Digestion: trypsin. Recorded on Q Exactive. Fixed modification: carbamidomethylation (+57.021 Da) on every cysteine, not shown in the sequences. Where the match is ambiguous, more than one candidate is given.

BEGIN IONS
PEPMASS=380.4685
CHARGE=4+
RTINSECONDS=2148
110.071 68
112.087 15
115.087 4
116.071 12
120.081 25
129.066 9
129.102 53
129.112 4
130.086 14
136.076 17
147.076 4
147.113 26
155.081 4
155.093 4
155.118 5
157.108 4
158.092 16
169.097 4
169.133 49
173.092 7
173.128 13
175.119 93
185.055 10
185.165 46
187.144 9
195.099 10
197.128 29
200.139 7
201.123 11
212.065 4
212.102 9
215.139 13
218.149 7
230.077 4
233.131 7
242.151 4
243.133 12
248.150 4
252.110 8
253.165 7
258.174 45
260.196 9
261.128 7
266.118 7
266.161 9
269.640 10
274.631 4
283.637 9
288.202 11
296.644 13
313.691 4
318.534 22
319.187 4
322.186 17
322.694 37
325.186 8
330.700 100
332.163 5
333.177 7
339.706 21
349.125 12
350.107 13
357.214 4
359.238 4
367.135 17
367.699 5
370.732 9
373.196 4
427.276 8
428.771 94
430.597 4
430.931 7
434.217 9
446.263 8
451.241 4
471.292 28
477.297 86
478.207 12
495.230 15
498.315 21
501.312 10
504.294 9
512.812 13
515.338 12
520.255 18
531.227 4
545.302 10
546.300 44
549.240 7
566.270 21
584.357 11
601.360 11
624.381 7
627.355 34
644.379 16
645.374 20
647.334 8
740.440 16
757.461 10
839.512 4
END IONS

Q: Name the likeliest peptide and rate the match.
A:
* DNHKAPVIEALRR	almost certain

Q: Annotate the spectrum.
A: 428.771 -> y7^2 | 175.119 -> y1 | 477.297 -> y8^2 | 110.071 -> Imm-H | 169.133 -> PV-28 internal | 258.174 -> y4^2 | 322.694 -> y5^2 | 627.355 -> y5-17 | 197.128 -> PV internal | 318.534 -> y8^3 | 566.270 -> b5 | 498.315 -> y4-17 | 367.135 -> b3 | 740.440 -> y6-17 | 644.379 -> y5 | 158.092 -> y1-17 | 112.087 -> Imm-R-17 | 495.230 -> b4 | 512.812 -> y9^2 | 215.139 -> IE-28 internal | 350.107 -> b3-17 | 243.133 -> IE internal | 515.338 -> y4 | 478.207 -> b4-17 | 349.125 -> b3-18 | 757.461 -> y6 | 266.161 -> HK internal | 283.637 -> b5^2 | 427.276 -> y3-17 | 252.110 -> NH internal | 200.139 -> KA internal | 549.240 -> b5-17 | 332.163 -> b6^2 | 451.241 -> NHKA internal | 129.112 -> Imm-R | 313.691 -> y5-18^2 | 230.077 -> b2 | 274.631 -> b5-18^2 | 839.512 -> y7-17 | 157.108 -> y1-18 | 430.597 -> y11^3 | 169.097 -> AP internal | 212.065 -> b2-18